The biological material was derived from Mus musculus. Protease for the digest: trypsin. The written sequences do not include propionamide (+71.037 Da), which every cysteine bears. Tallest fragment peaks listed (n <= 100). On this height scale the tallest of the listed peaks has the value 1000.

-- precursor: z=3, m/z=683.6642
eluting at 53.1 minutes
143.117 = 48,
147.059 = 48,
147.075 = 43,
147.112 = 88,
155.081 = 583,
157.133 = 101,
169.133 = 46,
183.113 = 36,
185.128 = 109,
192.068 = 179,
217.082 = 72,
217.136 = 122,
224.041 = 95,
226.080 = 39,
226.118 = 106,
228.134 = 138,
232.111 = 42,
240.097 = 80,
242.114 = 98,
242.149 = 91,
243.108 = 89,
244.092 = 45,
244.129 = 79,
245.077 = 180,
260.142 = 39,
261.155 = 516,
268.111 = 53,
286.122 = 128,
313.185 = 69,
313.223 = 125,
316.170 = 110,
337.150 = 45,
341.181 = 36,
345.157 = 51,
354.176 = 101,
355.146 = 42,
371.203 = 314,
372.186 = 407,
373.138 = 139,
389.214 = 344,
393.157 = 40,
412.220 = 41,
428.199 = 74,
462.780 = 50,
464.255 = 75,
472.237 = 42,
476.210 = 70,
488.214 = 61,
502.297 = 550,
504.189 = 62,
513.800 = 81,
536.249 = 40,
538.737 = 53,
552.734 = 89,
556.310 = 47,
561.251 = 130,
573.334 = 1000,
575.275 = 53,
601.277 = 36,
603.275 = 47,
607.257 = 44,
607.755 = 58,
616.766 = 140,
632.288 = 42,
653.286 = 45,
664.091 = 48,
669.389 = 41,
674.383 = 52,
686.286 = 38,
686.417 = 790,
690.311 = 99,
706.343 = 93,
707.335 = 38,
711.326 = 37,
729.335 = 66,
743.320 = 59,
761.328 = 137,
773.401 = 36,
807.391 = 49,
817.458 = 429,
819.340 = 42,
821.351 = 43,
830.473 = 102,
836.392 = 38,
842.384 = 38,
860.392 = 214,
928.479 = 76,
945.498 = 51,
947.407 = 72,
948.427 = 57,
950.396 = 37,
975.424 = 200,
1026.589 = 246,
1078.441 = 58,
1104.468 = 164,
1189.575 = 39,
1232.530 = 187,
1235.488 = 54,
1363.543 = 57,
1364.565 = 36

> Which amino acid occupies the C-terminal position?
Lysine, i.e. K.

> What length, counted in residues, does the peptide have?
The peptide is 18 residues long.

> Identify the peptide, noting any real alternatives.
GPMSMKEVDEQMLAIQNK
Posterior probability: 0.99

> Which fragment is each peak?
- y1, 147.112
- y2, 261.155
- y3, 389.214
- y4, 502.297
- y5, 573.334
- y6, 686.417
- y7, 817.458
- y10, 1189.575
- y13++, 773.401
- b2, 155.081
- b3, 286.122
- b5, 504.189
- b6, 632.288
- b7, 761.328
- b8, 860.392
- b9, 975.424
- b9++, 488.214
- b10, 1104.468
- b10++, 552.734
- b11, 1232.530
- b11++, 616.766
- y2-NH3, 244.129
- y3-H2O, 371.203
- y3-NH3, 372.186
- y5-NH3, 556.310
- y6-NH3, 669.389
- y8-NH3, 928.479
- b3-H2O, 268.111
- b4-H2O, 355.146
- b7-H2O, 743.320
- b8-H2O, 842.384
- b11-H2O++, 607.755
- LA-CO internal, 157.133
- LA internal, 185.128
- DE-CO internal, 217.082
- IQ internal, 242.149
- QN internal, 243.108
- DE internal, 245.077
- MK internal, 260.142
- AIQ internal, 313.185
- MLA internal, 316.170
- KEVD internal, 472.237

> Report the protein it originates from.
Tubulin beta-6 chain (Tubb6, Q922F4), residues 319 to 336.

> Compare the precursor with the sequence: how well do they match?
Using the theoretical m/z of 683.6653, one obtains an error of -1.6 ppm.

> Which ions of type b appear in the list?
b2, b3, b5, b6, b7, b8, b9, b10 and b11.